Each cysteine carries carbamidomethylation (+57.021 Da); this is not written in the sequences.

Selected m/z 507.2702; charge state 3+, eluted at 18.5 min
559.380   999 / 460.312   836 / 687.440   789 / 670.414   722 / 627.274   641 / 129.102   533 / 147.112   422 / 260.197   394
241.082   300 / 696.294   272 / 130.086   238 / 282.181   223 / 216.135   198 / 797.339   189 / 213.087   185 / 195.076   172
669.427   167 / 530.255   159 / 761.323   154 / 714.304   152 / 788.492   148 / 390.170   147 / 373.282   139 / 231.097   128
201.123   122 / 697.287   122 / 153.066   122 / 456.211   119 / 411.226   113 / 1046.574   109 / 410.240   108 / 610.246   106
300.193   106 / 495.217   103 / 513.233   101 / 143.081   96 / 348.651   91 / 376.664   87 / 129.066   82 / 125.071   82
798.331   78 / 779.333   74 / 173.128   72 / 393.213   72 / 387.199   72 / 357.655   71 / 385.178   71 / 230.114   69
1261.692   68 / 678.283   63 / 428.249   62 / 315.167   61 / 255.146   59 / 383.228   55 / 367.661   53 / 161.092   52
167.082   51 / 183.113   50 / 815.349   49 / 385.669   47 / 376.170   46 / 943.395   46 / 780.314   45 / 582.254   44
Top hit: EESKGNSTQVSLIK
Confidence: 0.99
Close rivals: -
Modifications: none
Elemental formula: C63H110N18O25
Precursor error: -0.1 ppm
Share of listed intensity explained: 71%
Bond coverage: 8 of 13
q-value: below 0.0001
Protein match: 14-3-3 domain-containing protein (SMACR_00625, A0A8S8ZRF9)
Position in protein: 69-82
Organism: Sordaria macrospora
Precursor neutral mass: 1518.789 Da
Order not shown by the fragments: E1-K4, G5-S7
Matched peaks:
| m/z | ion |
|---|---|
| 129.102 | y(1)-H2O |
| 130.086 | y(1)-NH3 |
| 147.112 | y(1) |
| 173.128 | SL-CO internal |
| 183.113 | SL-H2O internal |
| 201.123 | SL internal |
| 216.135 | SK internal |
| 230.114 | TQ internal |
| 231.097 | a(2) |
| 241.082 | b(2)-H2O |
| 260.197 | y(2) |
| 282.181 | VSL-H2O internal |
| 300.193 | VSL internal |
| 315.167 | QVS internal |
| 357.655 | b(7)-H2O++ |
| 373.282 | y(3) |
| 387.199 | SKGN internal |
| 428.249 | QVSL internal |
| 456.211 | b(4)-H2O |
| 460.312 | y(4) |
| 513.233 | b(5)-H2O |
| 559.380 | y(5) |
| 627.274 | b(6)-H2O |
| 669.427 | y(6)-H2O |
| 670.414 | y(6)-NH3 |
| 687.440 | y(6) |
| 714.304 | b(7)-H2O |
| 788.492 | y(7) |
| 815.349 | b(8)-H2O |
| 1046.574 | y(10) |

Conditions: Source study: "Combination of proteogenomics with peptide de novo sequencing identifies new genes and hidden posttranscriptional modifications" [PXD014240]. The analysed material came from Sordaria macrospora. Conditions of this sample: strain: R19027 (wild type); genotype: wild type; genome: PRJNA391581; material: mycelium; time: 7 days; medium: BMM liquid medium; method: trypsin digestion, pH 8. Peptides were produced with trypsin as the protease.